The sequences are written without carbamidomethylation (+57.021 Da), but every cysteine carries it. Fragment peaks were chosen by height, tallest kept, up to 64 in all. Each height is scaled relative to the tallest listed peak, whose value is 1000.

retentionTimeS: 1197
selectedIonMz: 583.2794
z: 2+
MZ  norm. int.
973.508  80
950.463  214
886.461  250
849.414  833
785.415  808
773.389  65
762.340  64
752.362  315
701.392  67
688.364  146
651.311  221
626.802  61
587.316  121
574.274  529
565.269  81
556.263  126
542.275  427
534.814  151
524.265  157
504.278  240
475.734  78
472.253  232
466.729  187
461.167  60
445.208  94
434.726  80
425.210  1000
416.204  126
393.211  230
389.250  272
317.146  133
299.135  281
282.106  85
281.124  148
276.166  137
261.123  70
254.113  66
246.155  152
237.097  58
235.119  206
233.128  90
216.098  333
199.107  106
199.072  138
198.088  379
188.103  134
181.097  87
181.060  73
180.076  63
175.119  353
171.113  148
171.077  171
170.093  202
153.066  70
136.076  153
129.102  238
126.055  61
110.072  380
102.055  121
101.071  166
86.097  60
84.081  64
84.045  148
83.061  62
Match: QSTPTM[Oxidation]DLTR (99%)
Formula: C46H80N14O19S; Precursor mass error: -0.2 ppm; Intensity explained: 66%; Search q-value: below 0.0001; Source protein: Acyl-CoA dehydrogenase (FRAAL0379, Q0RTP3); Protein's organism: Frankia alni; Observed mass: 1164.544 Da; Order not fixed by the main ion series: Q1-S2
What each peak is: 84.045 is imm(Q-NH3), 86.097 is imm(L/I), 101.071 is a1, 171.113 is internal TP-CO, 175.119 is y1, 181.097 is internal TP-H2O, 188.103 is a2, 198.088 is b2-H2O, 199.072 is b2-NH3, 199.107 is internal TP, 216.098 is b2, 276.166 is y2, 299.135 is b3-H2O, 317.146 is b3, 389.250 is y3, 393.211 is y7-CH4SO^2, 416.204 is y7-H2O^2, 425.210 is y7^2, 461.167 is internal PTM[Oxidation]D, 466.729 is y8-H2O^2, 475.734 is y8^2, 504.278 is y4, 574.274 is precursor-H2O^2, 587.316 is y5-CH4SO, 651.311 is y5, 688.364 is y6-CH4SO, 752.362 is y6, 785.415 is y7-CH4SO, 849.414 is y7, 886.461 is y8-CH4SO, 950.463 is y8

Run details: Organism: Frankia alni ACN14a. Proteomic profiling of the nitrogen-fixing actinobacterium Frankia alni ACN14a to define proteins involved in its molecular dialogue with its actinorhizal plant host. Sample conditions: strain: ACN14a. The enzyme used for digestion was trypsin. Instrument used: Q Exactive.